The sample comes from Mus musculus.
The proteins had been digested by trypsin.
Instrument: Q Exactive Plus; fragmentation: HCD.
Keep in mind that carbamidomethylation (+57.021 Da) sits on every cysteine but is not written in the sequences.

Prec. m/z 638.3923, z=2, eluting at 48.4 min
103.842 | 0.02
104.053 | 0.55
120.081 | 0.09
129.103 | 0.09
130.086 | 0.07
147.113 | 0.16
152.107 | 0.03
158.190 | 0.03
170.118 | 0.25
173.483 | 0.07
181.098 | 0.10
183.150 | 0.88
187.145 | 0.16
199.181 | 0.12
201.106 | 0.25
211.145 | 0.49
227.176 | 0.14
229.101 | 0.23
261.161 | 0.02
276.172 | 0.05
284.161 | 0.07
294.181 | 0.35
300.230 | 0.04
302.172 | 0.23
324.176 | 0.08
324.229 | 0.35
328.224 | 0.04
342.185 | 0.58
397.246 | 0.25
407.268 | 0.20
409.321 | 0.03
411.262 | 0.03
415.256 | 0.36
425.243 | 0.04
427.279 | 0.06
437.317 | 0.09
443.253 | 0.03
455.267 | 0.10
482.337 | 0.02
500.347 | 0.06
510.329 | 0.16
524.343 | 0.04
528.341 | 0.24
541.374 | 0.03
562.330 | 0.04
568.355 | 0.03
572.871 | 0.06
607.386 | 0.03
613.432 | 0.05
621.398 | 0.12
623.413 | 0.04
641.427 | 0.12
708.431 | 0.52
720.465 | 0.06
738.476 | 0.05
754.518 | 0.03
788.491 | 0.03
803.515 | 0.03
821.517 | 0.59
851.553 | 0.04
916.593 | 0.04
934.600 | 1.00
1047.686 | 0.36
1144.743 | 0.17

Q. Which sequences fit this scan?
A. MPILISK[+86.0368]IFK
Confidence: 0.90

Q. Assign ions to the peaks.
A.
| m/z | ion |
|---|---|
| 147.113 | y1 |
| 294.181 | y2 |
| 407.268 | y3 |
| 621.398 | y4 |
| 708.431 | y5 |
| 821.517 | y6 |
| 411.262 | y6++ |
| 934.600 | y7 |
| 1047.686 | y8 |
| 524.343 | y8++ |
| 1144.743 | y9 |
| 572.871 | y9++ |
| 229.101 | b2 |
| 342.185 | b3 |
| 455.267 | b4 |
| 568.355 | b5 |
| 129.103 | y1-H2O |
| 130.086 | y1-NH3 |
| 276.172 | y2-H2O |
| 916.593 | y7-H2O |
| 324.176 | b3-H2O |
| 201.106 | a2 |
| 183.150 | int PI-CO |
| 199.181 | int IL-CO |
| 211.145 | int PI |
| 227.176 | int IL |
| 261.161 | int IF |
| 284.161 | int SK[+86.0368]-H2O |
| 300.230 | int K[+86.0368]I-CO |
| 302.172 | int SK[+86.0368] |
| 324.229 | int PIL |
| 328.224 | int K[+86.0368]I |
| 397.246 | int ISK[+86.0368]-H2O |
| 415.256 | int ISK[+86.0368] |
| 528.341 | int LISK[+86.0368] |
| 738.476 | int PILISK[+86.0368] |
| 104.053 | imm(M) |
| 120.081 | imm(F) |

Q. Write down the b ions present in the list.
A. b2, b3, b4 and b5.